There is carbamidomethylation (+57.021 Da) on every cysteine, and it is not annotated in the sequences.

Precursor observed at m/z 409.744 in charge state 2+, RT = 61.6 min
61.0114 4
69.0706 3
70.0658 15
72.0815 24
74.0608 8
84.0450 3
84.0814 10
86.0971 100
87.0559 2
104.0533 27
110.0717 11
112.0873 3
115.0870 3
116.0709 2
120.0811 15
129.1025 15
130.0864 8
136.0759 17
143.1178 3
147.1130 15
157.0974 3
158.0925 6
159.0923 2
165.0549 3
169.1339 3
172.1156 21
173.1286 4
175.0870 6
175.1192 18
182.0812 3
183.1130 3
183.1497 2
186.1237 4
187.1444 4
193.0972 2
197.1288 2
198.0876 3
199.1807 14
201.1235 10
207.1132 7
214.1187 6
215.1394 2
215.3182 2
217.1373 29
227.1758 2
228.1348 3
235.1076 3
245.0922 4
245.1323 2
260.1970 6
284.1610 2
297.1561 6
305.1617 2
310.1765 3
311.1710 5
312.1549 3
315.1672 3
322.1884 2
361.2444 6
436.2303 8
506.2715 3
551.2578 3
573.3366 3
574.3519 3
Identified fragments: 147.1130 y1 +K | 260.1970 y2 +L | 361.2444 y3 +T | 574.3519 y5 +NV | 245.1323 b2 +MI | 129.1025 y1-H2O | 130.0864 y1-NH3 | 217.1373 a2 | 173.1286 VT-CO internal | 183.1130 VT-H2O internal | 186.1237 NV-CO internal | 187.1444 TL-CO internal | 197.1288 TL-H2O internal | 201.1235 VT internal | 214.1187 NV internal | 215.1394 TL internal | 228.1348 IN internal | 297.1561 NVT-H2O internal | 315.1672 NVT internal | 72.0815 Imm-V | 74.0608 Imm-T | 84.0814 Imm-K-NH3 | 86.0971 Imm-L/I | 87.0559 Imm-N | 104.0533 Imm-M
Candidate peptides:
* MINVTLK [75%]
* none of these [25%]

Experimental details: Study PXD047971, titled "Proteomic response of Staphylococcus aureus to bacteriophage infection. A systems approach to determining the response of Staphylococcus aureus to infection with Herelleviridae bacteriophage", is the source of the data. Sample: Staphylococcus aureus. Sample conditions: strain: SA191REV (sequence type 239); material: cells; medium: LB. Proteins were cut into peptides with trypsin. Instrument of acquisition: Q Exactive HF.